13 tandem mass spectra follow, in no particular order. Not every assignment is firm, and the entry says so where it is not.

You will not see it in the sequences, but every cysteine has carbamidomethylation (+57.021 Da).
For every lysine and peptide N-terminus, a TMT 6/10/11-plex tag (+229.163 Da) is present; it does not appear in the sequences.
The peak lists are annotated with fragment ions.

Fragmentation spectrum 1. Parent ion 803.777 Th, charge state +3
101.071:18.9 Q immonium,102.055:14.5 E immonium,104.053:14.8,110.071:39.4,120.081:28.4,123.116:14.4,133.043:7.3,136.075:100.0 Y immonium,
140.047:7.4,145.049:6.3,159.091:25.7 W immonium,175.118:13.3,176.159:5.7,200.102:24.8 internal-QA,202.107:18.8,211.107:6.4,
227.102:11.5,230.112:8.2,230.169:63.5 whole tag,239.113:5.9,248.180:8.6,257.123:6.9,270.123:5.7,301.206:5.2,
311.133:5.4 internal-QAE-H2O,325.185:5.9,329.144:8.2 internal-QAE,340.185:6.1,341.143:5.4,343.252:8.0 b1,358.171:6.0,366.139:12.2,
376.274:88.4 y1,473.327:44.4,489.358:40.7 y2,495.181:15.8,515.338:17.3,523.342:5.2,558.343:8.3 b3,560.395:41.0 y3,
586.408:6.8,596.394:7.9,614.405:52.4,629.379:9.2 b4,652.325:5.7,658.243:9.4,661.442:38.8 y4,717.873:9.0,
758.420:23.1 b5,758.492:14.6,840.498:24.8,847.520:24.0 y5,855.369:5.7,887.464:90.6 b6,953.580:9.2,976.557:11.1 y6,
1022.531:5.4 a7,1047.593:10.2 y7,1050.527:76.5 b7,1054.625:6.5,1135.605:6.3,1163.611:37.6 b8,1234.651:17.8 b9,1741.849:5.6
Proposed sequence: LSQAEEYLAQAEWTALK
Probability: 0.99
Lower-ranked matches: none
Modified residues: only the fixed ones; Explained intensity: 61%; From protein: MYND-type domain-containing protein (NEMVEDRAFT_v1g184605, A7S1R4); Precursor neutral mass: 2408.309 Da

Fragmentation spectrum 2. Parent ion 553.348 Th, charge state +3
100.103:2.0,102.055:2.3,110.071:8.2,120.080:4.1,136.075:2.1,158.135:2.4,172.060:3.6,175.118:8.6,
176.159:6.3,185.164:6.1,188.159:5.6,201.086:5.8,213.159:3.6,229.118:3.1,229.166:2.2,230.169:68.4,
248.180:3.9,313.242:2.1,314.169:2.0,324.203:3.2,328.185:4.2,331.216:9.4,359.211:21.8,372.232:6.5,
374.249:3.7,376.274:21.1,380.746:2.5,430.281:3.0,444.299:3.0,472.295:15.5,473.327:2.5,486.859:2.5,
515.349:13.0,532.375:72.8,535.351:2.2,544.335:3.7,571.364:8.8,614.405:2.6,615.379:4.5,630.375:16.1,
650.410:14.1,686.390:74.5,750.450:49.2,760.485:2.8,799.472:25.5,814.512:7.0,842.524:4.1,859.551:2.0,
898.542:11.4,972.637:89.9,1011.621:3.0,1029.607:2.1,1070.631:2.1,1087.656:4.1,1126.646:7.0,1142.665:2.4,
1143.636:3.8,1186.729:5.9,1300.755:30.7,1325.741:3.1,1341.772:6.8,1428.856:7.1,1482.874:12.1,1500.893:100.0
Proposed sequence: unknown
Precursor neutral mass: 1657.022 Da

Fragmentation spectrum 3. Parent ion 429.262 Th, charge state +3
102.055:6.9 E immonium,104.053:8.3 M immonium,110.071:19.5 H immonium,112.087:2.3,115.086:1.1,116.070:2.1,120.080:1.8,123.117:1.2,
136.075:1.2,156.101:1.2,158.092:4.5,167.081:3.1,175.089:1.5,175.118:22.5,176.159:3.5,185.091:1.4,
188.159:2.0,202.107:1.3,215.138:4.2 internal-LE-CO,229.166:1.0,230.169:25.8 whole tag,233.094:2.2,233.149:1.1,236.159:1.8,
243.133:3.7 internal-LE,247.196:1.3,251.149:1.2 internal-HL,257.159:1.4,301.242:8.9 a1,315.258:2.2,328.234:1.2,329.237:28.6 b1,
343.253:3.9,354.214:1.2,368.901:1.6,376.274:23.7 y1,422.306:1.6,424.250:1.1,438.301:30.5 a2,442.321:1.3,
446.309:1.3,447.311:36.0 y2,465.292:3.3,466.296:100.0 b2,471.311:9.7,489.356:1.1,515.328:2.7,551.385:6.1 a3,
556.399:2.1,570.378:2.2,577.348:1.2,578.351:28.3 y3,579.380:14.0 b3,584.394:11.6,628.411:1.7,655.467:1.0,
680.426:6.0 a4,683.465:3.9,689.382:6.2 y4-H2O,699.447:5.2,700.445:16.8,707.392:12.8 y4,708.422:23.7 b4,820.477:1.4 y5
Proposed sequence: VHLEMAK
Probability: 0.95
Lower-ranked matches: none
Modified residues: only the fixed ones; Explained intensity: 74%; From protein: Alpha-type protein kinase domain-containing protein (NEMVEDRAFT_v1g118107, A7SH28); Precursor neutral mass: 1284.764 Da

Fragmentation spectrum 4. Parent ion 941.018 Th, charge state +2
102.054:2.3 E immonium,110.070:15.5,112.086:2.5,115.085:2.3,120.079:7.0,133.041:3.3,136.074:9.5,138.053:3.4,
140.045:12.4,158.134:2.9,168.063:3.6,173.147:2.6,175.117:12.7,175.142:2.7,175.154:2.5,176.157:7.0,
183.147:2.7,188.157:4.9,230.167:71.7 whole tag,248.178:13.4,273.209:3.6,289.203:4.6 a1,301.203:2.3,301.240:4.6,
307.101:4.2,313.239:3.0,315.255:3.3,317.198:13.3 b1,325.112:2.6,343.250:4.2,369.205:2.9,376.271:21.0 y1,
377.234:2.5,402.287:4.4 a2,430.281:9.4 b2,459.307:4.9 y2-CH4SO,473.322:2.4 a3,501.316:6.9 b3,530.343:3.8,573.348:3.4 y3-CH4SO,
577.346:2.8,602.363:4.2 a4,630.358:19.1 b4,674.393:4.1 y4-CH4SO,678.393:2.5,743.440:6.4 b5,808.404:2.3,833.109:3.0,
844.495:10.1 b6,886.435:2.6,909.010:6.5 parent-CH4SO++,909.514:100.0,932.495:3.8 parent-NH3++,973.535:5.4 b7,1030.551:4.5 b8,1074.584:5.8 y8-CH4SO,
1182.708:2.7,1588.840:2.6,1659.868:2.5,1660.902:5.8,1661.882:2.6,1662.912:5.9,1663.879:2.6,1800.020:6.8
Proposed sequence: SLAEITEGLTNM(+15.99)K
Probability: 0.90
Lower-ranked matches: none
Modified residues: oxidation on M12; Explained intensity: 42%; From protein: Uncharacterized protein (NEMVEDRAFT_v1g245886, A7SKK5); Precursor neutral mass: 1880.021 Da

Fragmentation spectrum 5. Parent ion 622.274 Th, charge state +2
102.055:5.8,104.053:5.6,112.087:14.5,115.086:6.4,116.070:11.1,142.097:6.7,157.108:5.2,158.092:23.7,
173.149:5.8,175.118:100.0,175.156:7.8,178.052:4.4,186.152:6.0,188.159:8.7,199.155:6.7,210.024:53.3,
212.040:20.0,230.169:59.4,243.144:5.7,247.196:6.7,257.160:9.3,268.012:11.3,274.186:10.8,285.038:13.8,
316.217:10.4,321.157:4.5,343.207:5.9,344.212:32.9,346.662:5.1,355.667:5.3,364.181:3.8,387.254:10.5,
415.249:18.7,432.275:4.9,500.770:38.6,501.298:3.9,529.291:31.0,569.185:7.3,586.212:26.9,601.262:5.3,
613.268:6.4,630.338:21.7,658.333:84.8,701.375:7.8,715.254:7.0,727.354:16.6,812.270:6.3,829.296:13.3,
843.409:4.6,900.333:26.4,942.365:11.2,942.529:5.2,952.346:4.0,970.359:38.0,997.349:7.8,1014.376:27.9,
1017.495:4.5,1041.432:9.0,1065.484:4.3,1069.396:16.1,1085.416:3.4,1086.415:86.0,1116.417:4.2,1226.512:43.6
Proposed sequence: not identified
Precursor neutral mass: 1242.533 Da

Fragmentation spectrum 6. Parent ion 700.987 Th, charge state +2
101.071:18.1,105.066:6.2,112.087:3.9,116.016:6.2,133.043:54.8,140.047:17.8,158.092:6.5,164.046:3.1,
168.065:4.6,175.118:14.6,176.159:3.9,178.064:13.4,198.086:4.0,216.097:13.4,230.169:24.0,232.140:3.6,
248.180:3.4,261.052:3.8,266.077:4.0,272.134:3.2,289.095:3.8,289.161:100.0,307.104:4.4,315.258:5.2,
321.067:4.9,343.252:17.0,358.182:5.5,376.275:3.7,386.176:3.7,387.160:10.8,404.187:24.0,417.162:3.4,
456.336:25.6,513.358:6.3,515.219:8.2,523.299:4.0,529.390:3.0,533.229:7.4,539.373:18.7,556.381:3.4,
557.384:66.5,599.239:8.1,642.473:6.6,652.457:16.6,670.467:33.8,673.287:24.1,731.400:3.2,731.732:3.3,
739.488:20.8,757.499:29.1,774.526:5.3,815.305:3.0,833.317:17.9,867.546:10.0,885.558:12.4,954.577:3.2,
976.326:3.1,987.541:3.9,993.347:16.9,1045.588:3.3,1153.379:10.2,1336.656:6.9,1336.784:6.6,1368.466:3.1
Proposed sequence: none found
Precursor neutral mass: 1399.959 Da

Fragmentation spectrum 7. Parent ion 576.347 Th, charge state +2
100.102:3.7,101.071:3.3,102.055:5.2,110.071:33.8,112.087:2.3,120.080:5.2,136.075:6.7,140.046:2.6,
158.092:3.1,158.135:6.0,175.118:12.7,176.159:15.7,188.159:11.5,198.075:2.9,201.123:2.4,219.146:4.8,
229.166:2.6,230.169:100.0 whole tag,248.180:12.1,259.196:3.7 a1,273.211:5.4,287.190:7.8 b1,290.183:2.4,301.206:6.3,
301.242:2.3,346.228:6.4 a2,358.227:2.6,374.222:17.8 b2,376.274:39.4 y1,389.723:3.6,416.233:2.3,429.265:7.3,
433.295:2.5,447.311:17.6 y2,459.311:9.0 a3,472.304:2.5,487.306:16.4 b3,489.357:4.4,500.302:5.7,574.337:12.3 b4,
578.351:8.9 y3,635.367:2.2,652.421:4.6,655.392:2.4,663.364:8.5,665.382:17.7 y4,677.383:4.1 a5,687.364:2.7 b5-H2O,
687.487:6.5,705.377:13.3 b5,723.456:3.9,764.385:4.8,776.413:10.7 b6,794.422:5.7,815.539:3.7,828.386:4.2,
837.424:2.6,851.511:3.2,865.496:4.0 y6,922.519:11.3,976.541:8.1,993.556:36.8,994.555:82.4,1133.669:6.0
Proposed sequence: GSISMAK
Probability: 0.90
Lower-ranked matches: none
Modified residues: only the fixed ones; Explained intensity: 43%; From protein: Collagen type IV alpha-3-binding protein (NEMVEDRAFT_v1g233609, A7SUD4); Precursor neutral mass: 1150.679 Da

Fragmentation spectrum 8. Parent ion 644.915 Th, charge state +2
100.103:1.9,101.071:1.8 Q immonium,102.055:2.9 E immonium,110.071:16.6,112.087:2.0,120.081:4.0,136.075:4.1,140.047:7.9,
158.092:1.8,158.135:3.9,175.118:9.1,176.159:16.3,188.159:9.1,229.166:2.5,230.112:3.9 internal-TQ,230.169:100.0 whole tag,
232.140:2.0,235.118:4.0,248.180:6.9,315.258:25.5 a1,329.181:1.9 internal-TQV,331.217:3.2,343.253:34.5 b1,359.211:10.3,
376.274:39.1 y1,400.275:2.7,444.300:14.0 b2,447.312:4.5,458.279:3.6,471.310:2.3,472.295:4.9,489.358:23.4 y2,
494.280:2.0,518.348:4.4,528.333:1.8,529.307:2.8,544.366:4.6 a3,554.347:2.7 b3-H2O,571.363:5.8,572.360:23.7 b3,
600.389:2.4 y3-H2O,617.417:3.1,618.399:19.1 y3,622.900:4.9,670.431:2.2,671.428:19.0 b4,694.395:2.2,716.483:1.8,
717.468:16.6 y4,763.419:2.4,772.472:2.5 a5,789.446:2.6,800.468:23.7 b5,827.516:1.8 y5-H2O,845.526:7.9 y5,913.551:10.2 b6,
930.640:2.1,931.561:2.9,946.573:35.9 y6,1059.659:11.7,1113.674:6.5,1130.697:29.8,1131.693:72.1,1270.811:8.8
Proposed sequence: ITQVELK
Probability: 0.95
Lower-ranked matches: none
Modified residues: only the fixed ones; Explained intensity: 59%; From protein: Cytochrome c oxidase subunit (NEMVEDRAFT_v1g236414, A7RJL7); Precursor neutral mass: 1287.815 Da

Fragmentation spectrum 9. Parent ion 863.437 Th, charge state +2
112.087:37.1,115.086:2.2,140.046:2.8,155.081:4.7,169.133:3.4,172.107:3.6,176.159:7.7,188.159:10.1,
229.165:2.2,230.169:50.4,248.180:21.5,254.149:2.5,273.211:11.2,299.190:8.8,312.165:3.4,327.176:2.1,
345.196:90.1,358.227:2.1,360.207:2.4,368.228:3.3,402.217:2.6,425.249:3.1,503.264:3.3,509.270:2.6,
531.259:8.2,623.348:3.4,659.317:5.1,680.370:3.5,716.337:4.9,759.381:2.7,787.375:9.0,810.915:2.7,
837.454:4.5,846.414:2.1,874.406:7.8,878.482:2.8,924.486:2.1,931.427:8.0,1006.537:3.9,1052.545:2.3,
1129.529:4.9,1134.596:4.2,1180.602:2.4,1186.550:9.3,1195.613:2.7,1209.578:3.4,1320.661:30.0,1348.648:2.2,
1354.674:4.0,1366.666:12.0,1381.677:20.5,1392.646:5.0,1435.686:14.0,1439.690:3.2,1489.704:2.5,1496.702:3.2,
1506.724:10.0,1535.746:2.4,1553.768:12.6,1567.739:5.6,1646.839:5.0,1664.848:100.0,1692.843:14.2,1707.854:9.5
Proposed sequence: not identified
Precursor neutral mass: 1724.859 Da

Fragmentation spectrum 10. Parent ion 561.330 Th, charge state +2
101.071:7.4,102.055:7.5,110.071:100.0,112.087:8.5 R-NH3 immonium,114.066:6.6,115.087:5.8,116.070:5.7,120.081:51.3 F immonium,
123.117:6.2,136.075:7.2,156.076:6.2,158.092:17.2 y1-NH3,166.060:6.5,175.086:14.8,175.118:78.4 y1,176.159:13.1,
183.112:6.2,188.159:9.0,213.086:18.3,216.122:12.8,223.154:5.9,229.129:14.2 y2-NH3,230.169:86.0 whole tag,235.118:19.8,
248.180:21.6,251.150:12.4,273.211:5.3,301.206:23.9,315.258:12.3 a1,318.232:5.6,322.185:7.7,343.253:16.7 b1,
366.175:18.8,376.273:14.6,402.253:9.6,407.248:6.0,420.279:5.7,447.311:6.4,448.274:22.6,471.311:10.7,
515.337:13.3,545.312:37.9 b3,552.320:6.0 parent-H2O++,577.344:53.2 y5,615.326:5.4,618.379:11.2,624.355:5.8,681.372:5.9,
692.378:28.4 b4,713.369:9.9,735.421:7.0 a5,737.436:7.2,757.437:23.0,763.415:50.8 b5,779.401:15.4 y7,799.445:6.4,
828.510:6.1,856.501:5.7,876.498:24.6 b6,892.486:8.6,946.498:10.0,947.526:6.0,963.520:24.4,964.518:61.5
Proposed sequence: LSDFALAR
Probability: 0.80
Lower-ranked matches: none
Precursor neutral mass: 1120.645 Da

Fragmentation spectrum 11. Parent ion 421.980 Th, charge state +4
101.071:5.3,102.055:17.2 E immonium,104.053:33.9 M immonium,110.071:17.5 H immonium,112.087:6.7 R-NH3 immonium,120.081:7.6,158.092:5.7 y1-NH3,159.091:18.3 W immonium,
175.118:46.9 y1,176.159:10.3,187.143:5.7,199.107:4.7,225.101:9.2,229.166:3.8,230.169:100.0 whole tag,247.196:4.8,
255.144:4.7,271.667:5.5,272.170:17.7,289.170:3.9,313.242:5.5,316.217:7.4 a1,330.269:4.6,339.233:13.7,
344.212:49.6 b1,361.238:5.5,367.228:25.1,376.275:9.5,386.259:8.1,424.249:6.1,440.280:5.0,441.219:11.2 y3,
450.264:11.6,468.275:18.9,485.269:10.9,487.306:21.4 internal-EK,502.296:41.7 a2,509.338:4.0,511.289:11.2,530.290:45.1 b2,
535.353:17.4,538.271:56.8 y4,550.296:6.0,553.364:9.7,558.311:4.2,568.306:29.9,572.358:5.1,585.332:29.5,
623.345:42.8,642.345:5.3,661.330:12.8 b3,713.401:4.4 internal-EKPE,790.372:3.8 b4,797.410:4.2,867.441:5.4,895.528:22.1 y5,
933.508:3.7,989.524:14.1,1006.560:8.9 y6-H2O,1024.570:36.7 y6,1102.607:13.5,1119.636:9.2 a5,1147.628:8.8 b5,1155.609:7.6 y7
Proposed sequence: NWMEKPEHR
Probability: 0.98
Lower-ranked matches: none
Modified residues: only the fixed ones; Explained intensity: 59%; From protein: Uncharacterized protein (NEMVEDRAFT_v1g213049, A7SJ27); Precursor neutral mass: 1683.891 Da

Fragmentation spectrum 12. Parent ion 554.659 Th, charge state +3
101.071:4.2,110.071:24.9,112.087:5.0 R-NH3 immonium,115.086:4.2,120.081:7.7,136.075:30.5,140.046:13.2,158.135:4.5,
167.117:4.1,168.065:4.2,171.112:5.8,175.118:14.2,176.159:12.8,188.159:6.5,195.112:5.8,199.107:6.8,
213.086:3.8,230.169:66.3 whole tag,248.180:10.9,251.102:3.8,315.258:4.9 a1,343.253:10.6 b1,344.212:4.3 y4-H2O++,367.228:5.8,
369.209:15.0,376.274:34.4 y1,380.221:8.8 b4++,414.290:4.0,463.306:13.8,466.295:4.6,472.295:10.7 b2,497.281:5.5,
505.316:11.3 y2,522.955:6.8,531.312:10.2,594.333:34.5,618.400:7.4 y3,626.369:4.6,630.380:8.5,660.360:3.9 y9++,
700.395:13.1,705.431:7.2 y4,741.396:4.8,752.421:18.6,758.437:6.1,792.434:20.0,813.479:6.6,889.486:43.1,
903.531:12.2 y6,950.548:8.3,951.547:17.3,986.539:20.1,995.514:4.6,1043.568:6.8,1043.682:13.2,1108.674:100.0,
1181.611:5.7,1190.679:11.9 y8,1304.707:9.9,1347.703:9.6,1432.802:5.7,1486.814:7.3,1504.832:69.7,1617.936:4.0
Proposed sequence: IEMRPTSIEK
Probability: 0.90
Lower-ranked matches: none
Modified residues: only the fixed ones; Explained intensity: 23%; From protein: mannose-1-phosphate guanylyltransferase (NEMVEDRAFT_v1g162365, A7RT58); Precursor neutral mass: 1660.955 Da

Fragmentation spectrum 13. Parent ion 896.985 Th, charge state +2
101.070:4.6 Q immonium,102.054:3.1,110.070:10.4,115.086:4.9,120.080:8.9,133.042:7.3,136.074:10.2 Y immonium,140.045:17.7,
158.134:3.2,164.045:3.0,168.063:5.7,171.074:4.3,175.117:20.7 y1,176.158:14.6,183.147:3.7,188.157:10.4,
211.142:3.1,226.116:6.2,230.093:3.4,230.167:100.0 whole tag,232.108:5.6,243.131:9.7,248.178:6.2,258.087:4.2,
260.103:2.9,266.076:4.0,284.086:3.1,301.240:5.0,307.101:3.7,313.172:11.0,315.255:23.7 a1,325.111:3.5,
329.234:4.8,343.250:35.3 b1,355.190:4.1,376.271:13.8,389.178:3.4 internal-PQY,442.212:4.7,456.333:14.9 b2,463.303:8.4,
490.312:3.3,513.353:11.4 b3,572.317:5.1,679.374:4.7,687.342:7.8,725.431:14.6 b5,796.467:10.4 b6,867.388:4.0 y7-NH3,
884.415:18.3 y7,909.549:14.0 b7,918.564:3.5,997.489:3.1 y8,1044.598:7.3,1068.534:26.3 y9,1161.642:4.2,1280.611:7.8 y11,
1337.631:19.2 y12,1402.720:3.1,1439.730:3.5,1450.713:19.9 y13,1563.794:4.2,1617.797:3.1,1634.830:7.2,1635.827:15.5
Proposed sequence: ILGPDAIPQYTGYR
Probability: 0.90
Lower-ranked matches: none
Modified residues: only the fixed ones; Explained intensity: 57%; From protein: Uncharacterized protein (NEMVEDRAFT_v1g102161, A7S2J2); Precursor neutral mass: 1791.955 Da

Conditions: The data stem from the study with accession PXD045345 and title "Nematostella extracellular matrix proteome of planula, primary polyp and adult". Sample source (organism): Nematostella vectensis. Enzymatic digestion was performed using trypsin. Acquisition was done on Q Exactive.